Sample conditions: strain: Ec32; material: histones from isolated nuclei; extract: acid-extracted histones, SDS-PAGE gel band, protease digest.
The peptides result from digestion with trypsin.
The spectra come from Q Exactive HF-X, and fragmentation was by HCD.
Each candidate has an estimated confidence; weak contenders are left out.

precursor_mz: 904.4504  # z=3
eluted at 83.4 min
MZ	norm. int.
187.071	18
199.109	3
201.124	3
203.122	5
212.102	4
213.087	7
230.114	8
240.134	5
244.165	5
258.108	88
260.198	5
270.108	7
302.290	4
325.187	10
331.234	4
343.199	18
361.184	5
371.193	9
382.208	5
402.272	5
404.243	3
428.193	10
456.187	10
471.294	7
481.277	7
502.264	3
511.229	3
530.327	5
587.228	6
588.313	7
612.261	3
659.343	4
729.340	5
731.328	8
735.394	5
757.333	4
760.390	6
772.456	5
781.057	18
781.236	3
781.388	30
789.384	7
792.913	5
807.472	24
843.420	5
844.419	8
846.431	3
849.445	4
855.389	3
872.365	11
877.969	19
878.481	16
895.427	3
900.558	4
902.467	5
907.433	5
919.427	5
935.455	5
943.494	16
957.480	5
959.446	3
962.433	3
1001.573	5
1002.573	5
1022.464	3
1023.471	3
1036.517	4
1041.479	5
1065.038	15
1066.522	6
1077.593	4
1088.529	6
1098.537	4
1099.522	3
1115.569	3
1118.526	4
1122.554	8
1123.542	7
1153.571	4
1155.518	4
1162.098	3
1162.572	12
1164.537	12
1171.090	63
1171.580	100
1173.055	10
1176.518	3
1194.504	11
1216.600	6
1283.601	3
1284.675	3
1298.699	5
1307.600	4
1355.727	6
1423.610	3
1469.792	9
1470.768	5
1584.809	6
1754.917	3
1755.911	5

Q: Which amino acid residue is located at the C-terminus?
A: K, lysine.

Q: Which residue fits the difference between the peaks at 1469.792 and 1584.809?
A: The two peaks differ by 115.017; this matches aspartate (D), residue mass 115.027.

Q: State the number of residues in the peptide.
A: 26 amino acid residues.

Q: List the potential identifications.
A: ADAIPDGWMGLDNGPEATKEIQAALK - 0.99

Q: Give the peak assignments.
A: 260.20 [y2+], 331.23 [y3+], 402.27 [y4+], 530.33 [y5+], 772.46 [y7+], 900.56 [y8+], 1355.73 [y13+], 1469.79 [y14+], 735.39 [y14++], 1584.81 [y15+], 792.91 [y15++], 849.45 [y16++], 1754.92 [y17+], 877.97 [y17++], 943.49 [y18++], 1036.52 [y19++], 1065.04 [y20++], 1122.55 [y21++], 1171.09 [y22++], 187.07 [b2+], 258.11 [b3+], 371.19 [b4+], 1155.52 [b22++], 1162.57 [y22-NH3++], 230.11 [a3+], 343.20 [a4+], 270.11 [internal PDG], 456.19 [internal PDGW], 587.23 [internal PDGWM], 1755.91 [y17+ isotope]

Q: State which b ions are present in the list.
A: b2, b3, b4 and b22.